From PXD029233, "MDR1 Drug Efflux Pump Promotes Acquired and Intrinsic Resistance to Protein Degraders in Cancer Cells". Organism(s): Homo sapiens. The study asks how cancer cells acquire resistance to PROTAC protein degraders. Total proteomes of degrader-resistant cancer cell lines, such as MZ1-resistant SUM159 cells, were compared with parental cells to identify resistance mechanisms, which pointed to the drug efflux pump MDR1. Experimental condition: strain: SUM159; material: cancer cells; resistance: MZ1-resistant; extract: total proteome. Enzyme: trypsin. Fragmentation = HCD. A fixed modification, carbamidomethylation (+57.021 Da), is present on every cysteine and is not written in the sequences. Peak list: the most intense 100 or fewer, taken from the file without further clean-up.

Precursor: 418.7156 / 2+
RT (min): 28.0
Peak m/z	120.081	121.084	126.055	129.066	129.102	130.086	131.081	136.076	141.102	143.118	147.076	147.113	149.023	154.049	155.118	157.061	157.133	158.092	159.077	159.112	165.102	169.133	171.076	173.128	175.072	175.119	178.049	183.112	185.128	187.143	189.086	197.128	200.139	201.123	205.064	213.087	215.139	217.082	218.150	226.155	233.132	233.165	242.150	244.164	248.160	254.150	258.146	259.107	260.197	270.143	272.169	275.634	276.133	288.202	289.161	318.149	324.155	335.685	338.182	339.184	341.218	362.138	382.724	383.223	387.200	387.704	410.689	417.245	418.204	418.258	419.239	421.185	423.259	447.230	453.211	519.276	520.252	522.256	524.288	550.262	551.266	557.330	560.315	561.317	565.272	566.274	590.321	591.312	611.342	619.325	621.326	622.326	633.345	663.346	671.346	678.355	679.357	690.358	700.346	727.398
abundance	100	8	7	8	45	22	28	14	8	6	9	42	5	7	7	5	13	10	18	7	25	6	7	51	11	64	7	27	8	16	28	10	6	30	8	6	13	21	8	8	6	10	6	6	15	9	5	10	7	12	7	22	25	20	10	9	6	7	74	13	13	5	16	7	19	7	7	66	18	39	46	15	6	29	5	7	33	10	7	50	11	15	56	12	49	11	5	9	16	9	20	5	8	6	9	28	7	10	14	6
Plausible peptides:
#1 SALFENR 0.90
Chemical formula: C36H57N11O12; Explained intensity: 20%; Bond coverage: 4 of 6; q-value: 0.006; Protein: Protein KTI12 homolog (KTI12, Q96EK9); Location: 246-252; Protein's organism: Homo sapiens; Precursor neutral mass: 835.417 Da; Order not shown by the fragments: S1-A2, F4-E5
Assignments: 120.081: imm. F, 121.084: imm. F isotope, 131.081: a_2, 158.092: y_1-NH3, 159.077: b_2, 175.119: y_1, 244.164: a_3, 254.150: b_3-H2O, 289.161: y_2, 565.272: y_4, 566.274: y_4 isotope, 678.355: y_5, 679.357: y_5 isotope
Apparently also in the isolation window: M[+15.9949]GLVMDR, 2+, precursor 419.20. Ions: 205.064: b_2, 318.149: b_3, 421.185: y_3, 520.252: y_4, 690.358: y_6